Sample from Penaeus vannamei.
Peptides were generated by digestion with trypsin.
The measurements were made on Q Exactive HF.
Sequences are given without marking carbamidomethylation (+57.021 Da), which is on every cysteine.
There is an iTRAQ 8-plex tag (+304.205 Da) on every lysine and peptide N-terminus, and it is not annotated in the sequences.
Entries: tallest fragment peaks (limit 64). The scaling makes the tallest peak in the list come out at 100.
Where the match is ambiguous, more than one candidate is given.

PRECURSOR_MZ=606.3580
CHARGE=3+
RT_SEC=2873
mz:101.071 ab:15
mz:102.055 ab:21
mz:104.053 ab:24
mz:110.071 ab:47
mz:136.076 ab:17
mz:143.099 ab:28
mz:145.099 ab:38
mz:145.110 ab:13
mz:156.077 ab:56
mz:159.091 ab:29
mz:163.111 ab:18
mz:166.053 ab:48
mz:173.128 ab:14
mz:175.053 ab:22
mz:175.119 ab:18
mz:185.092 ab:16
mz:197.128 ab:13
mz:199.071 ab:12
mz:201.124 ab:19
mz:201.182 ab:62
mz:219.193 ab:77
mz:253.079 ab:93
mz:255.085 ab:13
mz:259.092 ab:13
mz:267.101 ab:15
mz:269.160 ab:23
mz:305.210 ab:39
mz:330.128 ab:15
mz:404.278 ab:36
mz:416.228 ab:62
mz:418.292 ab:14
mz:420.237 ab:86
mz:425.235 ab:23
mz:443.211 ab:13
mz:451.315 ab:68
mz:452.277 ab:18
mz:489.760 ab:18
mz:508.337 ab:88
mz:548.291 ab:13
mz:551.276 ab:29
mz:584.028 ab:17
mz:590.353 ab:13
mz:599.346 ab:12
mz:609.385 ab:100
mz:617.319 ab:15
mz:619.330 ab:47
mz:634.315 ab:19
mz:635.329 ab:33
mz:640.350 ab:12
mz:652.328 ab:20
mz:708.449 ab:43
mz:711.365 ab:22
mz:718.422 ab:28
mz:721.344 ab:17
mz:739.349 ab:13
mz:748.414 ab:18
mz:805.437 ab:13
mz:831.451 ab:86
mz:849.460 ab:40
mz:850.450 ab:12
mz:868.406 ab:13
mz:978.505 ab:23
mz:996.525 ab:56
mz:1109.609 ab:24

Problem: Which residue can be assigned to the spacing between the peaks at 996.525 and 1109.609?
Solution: The gap comes to 113.084. The residue that fits is leucine or isoleucine (L/I), residue mass 113.084.

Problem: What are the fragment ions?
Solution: 451.315 [y(1)] | 508.337 [y(2)] | 609.385 [y(3)] | 708.449 [y(4)] | 420.237 [b(1)] | 548.291 [b(2)] | 635.329 [b(3)] | 748.414 [b(4)] | 849.460 [b(5)] | 996.525 [b(6)] | 1109.609 [b(7)] | 617.319 [b(3)-H2O] | 831.451 [b(5)-H2O] | 978.505 [b(6)-H2O] | 101.071 [immonium Q] | 305.210 [cleaved tag]

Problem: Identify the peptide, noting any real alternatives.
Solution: DQSLTFLVTGK
Conf.: very strong, 99%